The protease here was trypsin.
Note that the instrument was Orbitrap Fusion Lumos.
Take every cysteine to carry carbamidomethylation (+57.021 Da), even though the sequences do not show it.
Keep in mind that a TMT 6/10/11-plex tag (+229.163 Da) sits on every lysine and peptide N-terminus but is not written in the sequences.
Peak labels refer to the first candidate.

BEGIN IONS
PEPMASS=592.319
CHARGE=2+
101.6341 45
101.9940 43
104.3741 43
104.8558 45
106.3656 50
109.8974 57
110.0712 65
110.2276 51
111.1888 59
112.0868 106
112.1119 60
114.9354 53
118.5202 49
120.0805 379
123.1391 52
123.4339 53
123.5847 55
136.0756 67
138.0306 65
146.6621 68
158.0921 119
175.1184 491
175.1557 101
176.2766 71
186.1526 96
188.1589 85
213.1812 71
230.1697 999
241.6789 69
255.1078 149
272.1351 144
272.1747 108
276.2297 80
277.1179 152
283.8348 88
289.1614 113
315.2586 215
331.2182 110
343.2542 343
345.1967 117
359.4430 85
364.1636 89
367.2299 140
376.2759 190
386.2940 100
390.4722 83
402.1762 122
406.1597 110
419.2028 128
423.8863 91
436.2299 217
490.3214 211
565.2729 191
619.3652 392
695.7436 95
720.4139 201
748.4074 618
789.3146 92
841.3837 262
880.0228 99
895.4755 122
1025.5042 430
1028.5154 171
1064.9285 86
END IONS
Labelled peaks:
ion	m/z
y1+ +R	175.1184
y2+ +N	289.1614
y3+ +F	436.2299
y4+ +E	565.2729
y6+ +FE	841.3837
b1+ +L	343.2542
b2+ +F	490.3214
b3+ +E	619.3652
b4+ +E	748.4074
b5+ +F	895.4755
y1-NH3+	158.0921
y2-NH3+	272.1351
y3-NH3+	419.2028
a1+	315.2586
a4+	720.4139
internal-FE	277.1179
internal-FEE	406.1597
immonium R-NH3	112.0868
immonium F	120.0805
tag ion	230.1697
Rank 1: LFEEFNR (confidence 0.99)
Modified residues: only the fixed ones; Share of listed intensity explained: 58%; Cleavages seen: 6 of 6; Observed mass: 1182.623 Da; Stretches of unproven order: none